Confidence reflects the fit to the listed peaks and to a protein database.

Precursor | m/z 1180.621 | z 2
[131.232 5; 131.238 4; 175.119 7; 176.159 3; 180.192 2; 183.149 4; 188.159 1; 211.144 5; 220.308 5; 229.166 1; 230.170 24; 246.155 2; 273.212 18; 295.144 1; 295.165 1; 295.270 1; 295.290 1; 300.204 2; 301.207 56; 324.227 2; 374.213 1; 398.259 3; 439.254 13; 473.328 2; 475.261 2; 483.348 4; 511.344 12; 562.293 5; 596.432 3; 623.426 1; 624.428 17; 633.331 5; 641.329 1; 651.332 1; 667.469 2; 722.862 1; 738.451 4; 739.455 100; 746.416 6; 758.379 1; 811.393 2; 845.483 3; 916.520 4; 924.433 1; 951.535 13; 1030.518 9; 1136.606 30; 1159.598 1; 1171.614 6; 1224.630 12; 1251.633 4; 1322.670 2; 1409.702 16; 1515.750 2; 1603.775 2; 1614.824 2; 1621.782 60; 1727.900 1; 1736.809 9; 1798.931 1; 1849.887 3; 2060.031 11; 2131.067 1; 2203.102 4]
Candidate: [+229.1629]-APLLDPDSADGYAVLASTQAR (confident)
Modifications: a TMT 6/10/11-plex tag on the N-terminus; Formula: C100[13C]4H167N26[15N]O35; Monoisotopic mass: 2359.2222 Da; Intensity explained: 91%; Backbone bonds with an ion: 18 of 20; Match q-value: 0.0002; Protein match: PEP-CTERM system TPR-repeat protein PrsT (prsT, A0A6P1ZFK3); Protein's organism: Oceanidesulfovibrio marinus; Observed mass: 2359.227 Da
Peak labels:
  739.455 b5
  1621.782 y16
  301.207 b1
  1136.606 y11
  230.170 tag ion
  273.212 a1
  624.428 b4
  1409.702 y14
  439.254 internal-PLLD
  951.535 b7
  1224.630 b10
  511.344 b3
  2060.031 y20
  1030.518 y20^2
  1736.809 y17
  175.119 y1
  746.416 y7
  1171.614 prec-H2O^2
  633.331 y6
  211.144 internal-PL
  562.293 y5
  183.149 internal-PL-CO
  1251.633 y12
  483.348 a3
  916.520 y9
  845.483 y8
  596.432 a4
  1849.887 y18
  398.259 b2
  1614.824 b14
  324.227 internal-PLL
  1322.670 y13
  475.261 y4
  246.155 y2
  1603.775 y16-H2O
  811.393 y16^2
  1515.750 b13
  374.213 y3
  651.332 internal-PLLDPD
  1727.900 b15
  1798.931 b16

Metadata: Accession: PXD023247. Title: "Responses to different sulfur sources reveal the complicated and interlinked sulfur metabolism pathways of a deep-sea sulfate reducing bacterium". The sample was taken from Oceanidesulfovibrio marinus. Recorded for this sample: run type: fraction series; strain: CS1; material: cells. The proteins had been digested by trypsin. Spectra were acquired by HCD fragmentation; the instrument was Q Exactive Plus.